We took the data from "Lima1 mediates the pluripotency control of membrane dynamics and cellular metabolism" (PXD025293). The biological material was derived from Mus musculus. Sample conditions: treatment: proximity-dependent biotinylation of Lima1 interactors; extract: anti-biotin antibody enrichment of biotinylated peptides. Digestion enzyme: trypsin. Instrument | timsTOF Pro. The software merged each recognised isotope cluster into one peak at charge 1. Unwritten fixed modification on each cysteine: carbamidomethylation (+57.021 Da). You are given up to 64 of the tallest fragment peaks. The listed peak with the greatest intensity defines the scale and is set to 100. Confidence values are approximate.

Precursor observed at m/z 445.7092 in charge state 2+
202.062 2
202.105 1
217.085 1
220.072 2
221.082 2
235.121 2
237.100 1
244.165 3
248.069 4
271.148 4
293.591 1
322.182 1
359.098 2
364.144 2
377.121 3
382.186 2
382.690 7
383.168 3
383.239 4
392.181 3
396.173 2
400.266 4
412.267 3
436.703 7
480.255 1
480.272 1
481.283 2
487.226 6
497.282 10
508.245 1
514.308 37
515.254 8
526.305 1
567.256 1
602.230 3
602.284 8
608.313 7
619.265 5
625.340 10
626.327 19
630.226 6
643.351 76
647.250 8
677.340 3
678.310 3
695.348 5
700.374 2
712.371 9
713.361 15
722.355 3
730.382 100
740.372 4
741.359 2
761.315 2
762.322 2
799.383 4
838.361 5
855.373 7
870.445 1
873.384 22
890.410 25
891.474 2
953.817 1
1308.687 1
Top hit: CSENRPK [very strong]
Calculated mass: 889.4076 Da
Bonds covered: 5 of 6
Organism: Mus musculus
Residues the ladder does not order: P6-K7
Matched peaks: 220.072 (a2), 244.165 (y2), 248.069 (b2), 271.148 (int NR), 322.182 (y5++), 359.098 (b3-H2O), 364.144 (b6-NH3++), 383.239 (y3-NH3), 400.266 (y3), 436.703 (precursor-H2O++), 487.226 (int SENR), 497.282 (y4-NH3), 514.308 (y4), 625.340 (y5-H2O), 626.327 (y5-NH3), 630.226 (b5-NH3), 643.351 (y5), 647.250 (b5), 712.371 (y6-H2O), 713.361 (y6-NH3), 730.382 (y6), 890.410 (precursor)